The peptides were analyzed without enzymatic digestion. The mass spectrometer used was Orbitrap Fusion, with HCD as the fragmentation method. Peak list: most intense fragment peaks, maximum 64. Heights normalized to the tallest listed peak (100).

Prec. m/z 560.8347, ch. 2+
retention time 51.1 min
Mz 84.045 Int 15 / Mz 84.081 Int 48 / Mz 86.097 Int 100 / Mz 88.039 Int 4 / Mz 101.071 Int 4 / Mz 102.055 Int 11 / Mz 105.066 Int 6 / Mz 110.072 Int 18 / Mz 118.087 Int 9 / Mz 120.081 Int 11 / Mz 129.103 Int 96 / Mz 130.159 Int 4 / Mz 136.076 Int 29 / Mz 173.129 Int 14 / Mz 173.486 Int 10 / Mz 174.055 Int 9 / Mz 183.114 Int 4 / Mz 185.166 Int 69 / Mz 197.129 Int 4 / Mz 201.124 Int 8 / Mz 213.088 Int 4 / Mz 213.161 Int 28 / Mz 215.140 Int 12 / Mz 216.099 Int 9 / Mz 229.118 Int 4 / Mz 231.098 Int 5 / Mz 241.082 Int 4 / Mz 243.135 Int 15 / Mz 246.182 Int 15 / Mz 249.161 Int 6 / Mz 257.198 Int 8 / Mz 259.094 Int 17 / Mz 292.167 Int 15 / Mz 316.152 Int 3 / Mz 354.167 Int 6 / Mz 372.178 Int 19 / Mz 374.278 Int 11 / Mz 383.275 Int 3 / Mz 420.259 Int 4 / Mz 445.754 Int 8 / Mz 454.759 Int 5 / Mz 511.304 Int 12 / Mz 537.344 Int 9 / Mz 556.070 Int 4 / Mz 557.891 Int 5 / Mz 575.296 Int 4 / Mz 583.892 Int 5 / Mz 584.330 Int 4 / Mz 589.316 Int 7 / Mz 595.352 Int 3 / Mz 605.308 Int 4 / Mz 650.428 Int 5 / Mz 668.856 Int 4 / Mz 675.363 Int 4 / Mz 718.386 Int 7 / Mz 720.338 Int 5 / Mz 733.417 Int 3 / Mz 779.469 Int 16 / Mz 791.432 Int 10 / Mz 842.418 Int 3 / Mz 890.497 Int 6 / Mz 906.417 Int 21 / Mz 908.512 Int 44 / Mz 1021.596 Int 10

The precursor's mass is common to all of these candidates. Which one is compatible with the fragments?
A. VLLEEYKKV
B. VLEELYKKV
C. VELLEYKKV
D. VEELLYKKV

Option B. How many b and y ions does each candidate match? 10 for A, 12 for B, 9 for C and 9 for D.

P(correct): 0.99
Peak identities:
Imm-L/I 86.097
a_2 185.166
Imm-K-NH3 84.081
y_7 908.512
Imm-Y 136.076
b_2 213.161
LEE internal 372.178
EE internal 259.094
y_6 779.469
LE internal 243.135
Imm-E-H2O 84.045
YK internal 292.167
y_2 246.182
y_8(2+) 511.304
LE-CO internal 215.140
Imm-E 102.055
y_3 374.278
y_8 1021.596
y_4 537.344
y_1 118.087
KK internal 257.198
y_7-H2O(2+) 445.754
y_7-H2O 890.497
LEE-H2O internal 354.167
y_5 650.428
EE-CO internal 231.098
y_7(2+) 454.759
YKK internal 420.259
b_5 584.330
EE-H2O internal 241.082